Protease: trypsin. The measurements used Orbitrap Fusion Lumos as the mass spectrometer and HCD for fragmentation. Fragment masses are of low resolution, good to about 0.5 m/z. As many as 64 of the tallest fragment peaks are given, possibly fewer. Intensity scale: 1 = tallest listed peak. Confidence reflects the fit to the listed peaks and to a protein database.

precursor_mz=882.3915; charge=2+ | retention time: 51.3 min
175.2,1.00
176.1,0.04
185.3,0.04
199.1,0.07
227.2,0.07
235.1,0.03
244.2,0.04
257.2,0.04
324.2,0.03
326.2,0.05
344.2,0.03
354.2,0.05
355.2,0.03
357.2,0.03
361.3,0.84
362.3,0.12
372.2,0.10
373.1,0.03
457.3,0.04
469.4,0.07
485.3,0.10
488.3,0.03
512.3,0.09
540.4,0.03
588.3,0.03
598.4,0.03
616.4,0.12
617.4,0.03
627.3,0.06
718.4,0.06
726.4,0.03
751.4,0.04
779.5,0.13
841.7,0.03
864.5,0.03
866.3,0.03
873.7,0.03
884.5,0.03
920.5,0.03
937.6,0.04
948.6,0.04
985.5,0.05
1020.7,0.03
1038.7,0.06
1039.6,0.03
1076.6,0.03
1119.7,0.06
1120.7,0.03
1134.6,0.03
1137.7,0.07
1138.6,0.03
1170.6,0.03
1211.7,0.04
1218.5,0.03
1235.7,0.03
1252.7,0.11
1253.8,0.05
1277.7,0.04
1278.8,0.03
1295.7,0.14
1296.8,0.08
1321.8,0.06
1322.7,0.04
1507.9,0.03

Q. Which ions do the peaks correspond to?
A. 175.2 is y1 | 361.3 is y2 | 512.3 is y3 | 627.3 is y4 | 726.4 is y5 | 884.5 is y7 | 985.5 is y8 | 1507.9 is y12 | 257.2 is b3 | 372.2 is b4 | 485.3 is b5 | 616.4 is b6 | 779.5 is b7 | 937.6 is b9 | 1038.7 is b10 | 1137.7 is b11 | 1252.7 is b12 | 354.2 is b4-H2O | 598.4 is b6-H2O | 920.5 is b9-NH3 | 1020.7 is b10-H2O | 1119.7 is b11-H2O | 1235.7 is b12-NH3 | 457.3 is a5 | 362.3 is y2 13C | 373.1 is b4 13C | 617.4 is b6 13C | 1039.6 is b10 13C | 1138.6 is b11 13C | 1253.8 is b12 13C

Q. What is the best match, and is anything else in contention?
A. KGADIMYTGTVDC(triox)WR
Estimated probability: 90%

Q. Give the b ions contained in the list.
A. b3, b4, b5, b6, b7, b9, b10, b11 and b12.

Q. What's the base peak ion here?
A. You are looking at y1 at m/z 175.2, which corresponds to the last residue (R), charge 1+.

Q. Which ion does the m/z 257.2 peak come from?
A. The ion at m/z 257.2 is b3, corresponding to the first 3 residues (KGA), charge 1+.

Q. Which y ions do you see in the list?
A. y1, y2, y3, y4, y5, y7, y8 and y12.